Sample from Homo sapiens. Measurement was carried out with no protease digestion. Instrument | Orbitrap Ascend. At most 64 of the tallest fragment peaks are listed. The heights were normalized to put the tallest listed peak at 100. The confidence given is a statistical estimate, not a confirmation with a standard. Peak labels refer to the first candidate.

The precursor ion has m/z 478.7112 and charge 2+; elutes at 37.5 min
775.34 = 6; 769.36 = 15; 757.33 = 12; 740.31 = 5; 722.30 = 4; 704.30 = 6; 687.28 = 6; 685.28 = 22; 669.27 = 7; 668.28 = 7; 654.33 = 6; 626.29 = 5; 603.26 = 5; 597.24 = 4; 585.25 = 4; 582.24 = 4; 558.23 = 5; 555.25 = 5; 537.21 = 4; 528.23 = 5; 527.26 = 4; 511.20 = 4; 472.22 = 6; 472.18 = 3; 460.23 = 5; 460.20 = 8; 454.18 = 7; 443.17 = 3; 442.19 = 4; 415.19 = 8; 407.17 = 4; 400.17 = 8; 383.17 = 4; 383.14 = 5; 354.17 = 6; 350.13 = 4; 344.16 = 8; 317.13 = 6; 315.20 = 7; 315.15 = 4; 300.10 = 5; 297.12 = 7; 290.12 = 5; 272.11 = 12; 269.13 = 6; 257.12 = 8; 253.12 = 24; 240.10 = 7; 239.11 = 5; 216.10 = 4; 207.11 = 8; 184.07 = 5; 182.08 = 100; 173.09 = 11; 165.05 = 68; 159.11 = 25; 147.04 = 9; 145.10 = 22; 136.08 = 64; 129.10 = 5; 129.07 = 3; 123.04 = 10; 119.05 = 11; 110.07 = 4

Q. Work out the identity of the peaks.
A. 182.08 (y1 +Y), 253.12 (y2 +A), 354.17 (y3 +T), 415.19 (b4), 472.22 (b5 +G), 603.26 (b6 +M), 704.30 (b7 +T), 775.34 (b8 +A), 269.13 (b3-H2O), 585.25 (b6-H2O), 757.33 (b8-H2O), 272.11 (internal GMT-H2O), 290.12 (internal GMT), 317.13 (internal QGM), 344.16 (internal SQQ), 136.08 (Imm-Y)

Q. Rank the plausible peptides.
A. ASQQGMTAY - confident, 99%